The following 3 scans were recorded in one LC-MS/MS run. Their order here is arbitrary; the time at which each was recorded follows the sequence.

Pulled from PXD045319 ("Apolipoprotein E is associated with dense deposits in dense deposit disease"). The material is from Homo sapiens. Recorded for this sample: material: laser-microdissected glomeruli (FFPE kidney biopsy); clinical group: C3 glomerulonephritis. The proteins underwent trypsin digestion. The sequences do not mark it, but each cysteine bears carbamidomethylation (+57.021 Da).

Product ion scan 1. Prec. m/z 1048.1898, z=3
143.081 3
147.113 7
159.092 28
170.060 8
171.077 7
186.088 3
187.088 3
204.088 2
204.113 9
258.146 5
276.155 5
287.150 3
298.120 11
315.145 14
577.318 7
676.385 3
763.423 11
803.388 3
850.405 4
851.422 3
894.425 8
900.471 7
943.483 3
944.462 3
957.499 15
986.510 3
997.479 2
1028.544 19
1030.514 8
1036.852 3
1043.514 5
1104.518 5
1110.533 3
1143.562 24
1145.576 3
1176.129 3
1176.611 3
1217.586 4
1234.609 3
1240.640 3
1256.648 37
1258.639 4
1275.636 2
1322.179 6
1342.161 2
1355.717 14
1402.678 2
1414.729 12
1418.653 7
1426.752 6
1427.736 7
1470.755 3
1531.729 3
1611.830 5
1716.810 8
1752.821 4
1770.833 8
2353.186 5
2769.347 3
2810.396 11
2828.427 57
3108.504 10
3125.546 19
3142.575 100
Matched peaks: {"y1": 147.113, "y2": 276.155, "y5": 577.318, "y6": 676.385, "y7": 763.423, "y8": 900.471, "y9": 957.499, "y10": 1028.544, "y11": 1143.562, "y12": 1256.648, "y13": 1355.717, "y14": 1426.752, "y16": 1611.830, "y23 2+": 1176.129, "y24 2+": 1240.640, "y25 2+": 1322.179, "y27": 2828.427, "y27 2+": 1414.729, "y27 3+": 943.483, "b2": 315.145, "b12": 1418.653, "b13": 1531.729, "b15": 1716.810, "b16 2+": 894.425, "y2-H2O": 258.146, "y27-H2O": 2810.396, "b2-NH3": 298.120, "b15-NH3 2+": 850.405, "b16-NH3": 1770.833, "a2": 287.150, "prec": 3142.575, "int(QG)": 186.088, "imm. W": 159.092}
Interpretation: WQGQYEGLRGQDLGQAVLDAGHSVSTLEK
Confidence: 99%
RT (min): 62.7

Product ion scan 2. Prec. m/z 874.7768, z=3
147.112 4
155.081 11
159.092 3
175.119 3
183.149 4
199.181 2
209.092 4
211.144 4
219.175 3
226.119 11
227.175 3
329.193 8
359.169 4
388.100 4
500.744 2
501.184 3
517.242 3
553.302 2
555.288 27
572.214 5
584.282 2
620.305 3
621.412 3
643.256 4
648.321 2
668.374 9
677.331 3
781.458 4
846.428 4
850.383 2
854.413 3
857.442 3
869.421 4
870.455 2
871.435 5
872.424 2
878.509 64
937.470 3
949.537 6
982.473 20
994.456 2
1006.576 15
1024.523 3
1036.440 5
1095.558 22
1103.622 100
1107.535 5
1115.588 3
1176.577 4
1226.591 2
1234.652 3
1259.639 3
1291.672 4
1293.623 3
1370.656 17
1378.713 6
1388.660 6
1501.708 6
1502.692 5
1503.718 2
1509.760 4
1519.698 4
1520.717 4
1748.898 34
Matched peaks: {"y1": 175.119, "y3": 329.193, "y5": 555.288, "y6": 668.374, "y7": 781.458, "y8": 878.509, "y9": 949.537, "y10": 1006.576, "y11": 1103.622, "y12": 1234.652, "y13": 1291.672, "y14": 1378.713, "y15": 1509.760, "b9": 872.424, "b10 2+": 500.744, "b14": 1388.660, "b15": 1519.698, "b2-H2O": 209.092, "b6-H2O": 517.242, "b9-H2O": 854.413, "b10-H2O": 982.473, "b11-H2O": 1095.558, "b12-H2O": 1226.591, "b14-H2O": 1370.656, "b15-H2O": 1501.708, "b15-NH3": 1502.692, "int(PG)": 155.081, "int(PL-CO)": 183.149, "int(LL-CO)": 199.181, "int(PL)": 211.144, "int(PGA)": 226.119, "int(LL)": 227.175}
Interpretation: EPGPPGLSHQLMSGMPGAPLLPEGPR
Confidence: 99%
RT (min): 68.5

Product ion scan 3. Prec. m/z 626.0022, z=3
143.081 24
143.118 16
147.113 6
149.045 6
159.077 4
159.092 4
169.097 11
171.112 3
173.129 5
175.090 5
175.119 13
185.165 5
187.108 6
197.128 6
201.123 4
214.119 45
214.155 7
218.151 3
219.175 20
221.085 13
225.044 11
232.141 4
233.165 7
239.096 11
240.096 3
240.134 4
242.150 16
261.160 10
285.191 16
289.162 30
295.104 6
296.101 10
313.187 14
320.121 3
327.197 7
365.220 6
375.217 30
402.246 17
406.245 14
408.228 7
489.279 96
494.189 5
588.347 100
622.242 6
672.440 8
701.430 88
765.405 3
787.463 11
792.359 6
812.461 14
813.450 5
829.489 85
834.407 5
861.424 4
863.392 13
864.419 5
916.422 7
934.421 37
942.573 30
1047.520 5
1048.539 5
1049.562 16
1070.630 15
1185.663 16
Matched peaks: {"y1": 175.119, "y2": 232.141, "y3": 289.162, "y4": 402.246, "y5": 489.279, "y6": 588.347, "y7": 701.430, "y8": 829.489, "y9": 942.573, "y11": 1070.630, "y12": 1185.663, "b2": 143.081, "b3": 214.119, "b4": 313.187, "b10": 863.392, "b11": 934.421, "b12": 1047.520, "y8-NH3": 812.461, "y8-H2O 2+": 406.245, "b11-H2O": 916.422, "a4": 285.191, "int(AV-CO)": 143.118, "int(VS-H2O)": 169.097, "int(AV)": 171.112, "int(SL-CO)": 173.129, "int(VS)": 187.108, "int(SL)": 201.123, "int(IQ-CO)": 214.155, "int(IQ)": 242.150}
Interpretation: AAAVSSGFDGAIQLVSLGGR
Confidence: 99%
RT (min): 72.3